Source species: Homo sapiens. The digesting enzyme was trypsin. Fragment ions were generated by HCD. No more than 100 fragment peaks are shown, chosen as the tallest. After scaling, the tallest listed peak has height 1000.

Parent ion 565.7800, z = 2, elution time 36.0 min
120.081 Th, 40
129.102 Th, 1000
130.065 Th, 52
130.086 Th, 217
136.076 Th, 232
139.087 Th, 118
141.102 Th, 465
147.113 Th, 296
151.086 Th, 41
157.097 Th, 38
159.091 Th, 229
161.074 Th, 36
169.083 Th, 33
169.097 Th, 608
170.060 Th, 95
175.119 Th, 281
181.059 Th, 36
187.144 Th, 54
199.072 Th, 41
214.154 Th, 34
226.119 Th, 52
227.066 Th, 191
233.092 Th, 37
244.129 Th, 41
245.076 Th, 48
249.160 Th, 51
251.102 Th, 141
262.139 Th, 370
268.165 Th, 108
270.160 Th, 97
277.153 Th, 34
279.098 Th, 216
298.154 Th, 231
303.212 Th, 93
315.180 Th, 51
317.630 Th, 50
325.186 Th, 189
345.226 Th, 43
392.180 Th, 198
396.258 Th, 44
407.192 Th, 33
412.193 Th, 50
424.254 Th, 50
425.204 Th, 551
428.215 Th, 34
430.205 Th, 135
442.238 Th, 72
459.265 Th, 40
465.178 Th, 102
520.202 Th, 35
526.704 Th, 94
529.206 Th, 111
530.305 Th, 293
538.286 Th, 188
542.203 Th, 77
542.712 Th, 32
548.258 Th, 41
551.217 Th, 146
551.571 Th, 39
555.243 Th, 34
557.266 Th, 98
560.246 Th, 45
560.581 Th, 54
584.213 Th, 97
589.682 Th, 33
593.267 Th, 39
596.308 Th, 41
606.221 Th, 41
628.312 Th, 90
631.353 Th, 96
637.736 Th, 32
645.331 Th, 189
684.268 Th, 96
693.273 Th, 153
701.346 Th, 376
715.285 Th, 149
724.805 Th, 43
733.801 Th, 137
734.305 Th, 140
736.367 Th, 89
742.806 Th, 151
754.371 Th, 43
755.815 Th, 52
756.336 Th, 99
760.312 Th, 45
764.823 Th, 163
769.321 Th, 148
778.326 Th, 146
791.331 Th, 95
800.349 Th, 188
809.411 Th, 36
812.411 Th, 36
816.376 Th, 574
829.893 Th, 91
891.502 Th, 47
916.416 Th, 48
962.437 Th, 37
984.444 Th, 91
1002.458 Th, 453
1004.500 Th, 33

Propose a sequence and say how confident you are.
KWN[+0.9840]YIYDK [high, 99%]

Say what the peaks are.
y1-H2O	129.102
y1-NH3	130.086
immonium Y	136.076
y1	147.113
immonium W	159.091
y2-H2O	244.129
y2	262.139
b2-NH3	298.154
b2	315.180
N[+0.9840]YI internal	392.180
y3-H2O	407.192
b3-H2O	412.193
y3	425.204
b3	430.205
WN[+0.9840]Y internal	465.178
y4	538.286
N[+0.9840]YIY internal	555.243
precursor-NH3++	557.266
b4	593.267
y5	701.346
y6	816.376
b7	984.444
y7	1002.458